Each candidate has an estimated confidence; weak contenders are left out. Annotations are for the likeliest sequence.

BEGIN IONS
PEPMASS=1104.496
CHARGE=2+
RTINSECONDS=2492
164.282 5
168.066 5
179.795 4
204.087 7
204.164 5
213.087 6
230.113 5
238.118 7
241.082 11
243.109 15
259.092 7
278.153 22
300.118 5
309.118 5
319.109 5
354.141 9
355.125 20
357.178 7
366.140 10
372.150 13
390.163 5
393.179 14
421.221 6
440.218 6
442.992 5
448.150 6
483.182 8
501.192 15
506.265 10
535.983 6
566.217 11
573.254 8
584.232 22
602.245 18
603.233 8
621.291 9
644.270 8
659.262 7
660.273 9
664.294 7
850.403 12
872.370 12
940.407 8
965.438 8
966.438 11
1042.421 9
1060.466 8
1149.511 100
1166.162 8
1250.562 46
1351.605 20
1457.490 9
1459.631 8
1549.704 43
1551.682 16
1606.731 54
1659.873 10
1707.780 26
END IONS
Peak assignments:
m/z 230.11: int QT
m/z 241.08: b2-H2O
m/z 243.11: int NQ
m/z 259.09: b2
m/z 278.15: y2
m/z 300.12: int PSD
m/z 354.14: int ENQ-H2O
m/z 355.13: b3-H2O
m/z 357.18: int QDL
m/z 372.15: int ENQ
m/z 393.18: y3
m/z 483.18: b4-H2O
m/z 501.19: b4
m/z 506.27: y4
m/z 584.23: b5-H2O
m/z 602.25: b5
m/z 621.29: y5
m/z 659.26: b6
m/z 850.40: y7
m/z 940.41: b9-H2O
m/z 965.44: y8
m/z 966.44: y18-H2O++
m/z 1042.42: b10-NH3
m/z 1149.51: y10
m/z 1250.56: y11
m/z 1351.61: y12
m/z 1459.63: b14
m/z 1549.70: y14
m/z 1606.73: y15
m/z 1707.78: y16
Proposed peptide: EENQTGPTTTPSDTQDLDMK
Certainty: firm, 99%
Modified residues: none
Chemical formula: C88H142N24O40S
Intensity explained: 73%
Order taken from the database: N3-Q4, P7-T8, P11-S12, M19-K20

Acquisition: Source species: Mus musculus. Sample details: material: brain tryptic digest; dose: 100 ng peptide injected. Proteins were subjected to digestion with trypsin. MS instrument: Q Exactive | fragmentation: HCD.